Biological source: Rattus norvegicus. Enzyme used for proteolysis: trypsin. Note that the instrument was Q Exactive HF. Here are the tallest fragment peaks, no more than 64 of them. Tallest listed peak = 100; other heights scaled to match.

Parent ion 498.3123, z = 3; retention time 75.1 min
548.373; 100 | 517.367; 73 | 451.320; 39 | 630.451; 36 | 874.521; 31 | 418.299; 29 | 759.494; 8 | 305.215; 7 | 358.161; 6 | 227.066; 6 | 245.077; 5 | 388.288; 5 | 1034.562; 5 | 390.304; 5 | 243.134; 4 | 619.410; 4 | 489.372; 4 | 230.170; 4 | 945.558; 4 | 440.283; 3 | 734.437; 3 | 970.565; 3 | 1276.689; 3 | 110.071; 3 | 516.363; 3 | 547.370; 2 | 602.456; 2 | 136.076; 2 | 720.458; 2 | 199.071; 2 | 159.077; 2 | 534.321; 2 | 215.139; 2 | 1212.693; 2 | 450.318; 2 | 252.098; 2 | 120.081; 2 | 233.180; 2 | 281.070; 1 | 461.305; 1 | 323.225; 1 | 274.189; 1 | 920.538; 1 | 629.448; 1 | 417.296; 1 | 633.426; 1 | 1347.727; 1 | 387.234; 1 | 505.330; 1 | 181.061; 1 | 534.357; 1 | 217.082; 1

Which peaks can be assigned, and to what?
  451.320 y1
  548.373 y2
  619.410 y3
  734.437 y4
  418.299 b1
  517.367 b2
  630.451 b3
  759.494 b4
  874.521 b5
  945.558 b6
  390.304 a1
  489.372 a2
  602.456 a3
  215.139 int. IE-28
  217.082 int. ED-28
  227.066 int. ED-18
  243.134 int. IE
  245.077 int. ED
  358.161 int. IED
  305.215 intact tag

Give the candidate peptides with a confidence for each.
1) [TMTpro]-LVIEDAPK[TMTpro]	almost certain, 99%

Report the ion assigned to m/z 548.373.
Ion y2 is the peak at m/z 548.373: the last 2 residues (PK), charge 1+.

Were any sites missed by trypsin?
It has none.

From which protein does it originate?
Ankyrin-3 (Ank3, O70511), residues 2559 to 2566 (not unique: other genes encoding it, 1).

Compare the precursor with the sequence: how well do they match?
That is an error of -0.5 ppm, since the calculated m/z is 498.3125.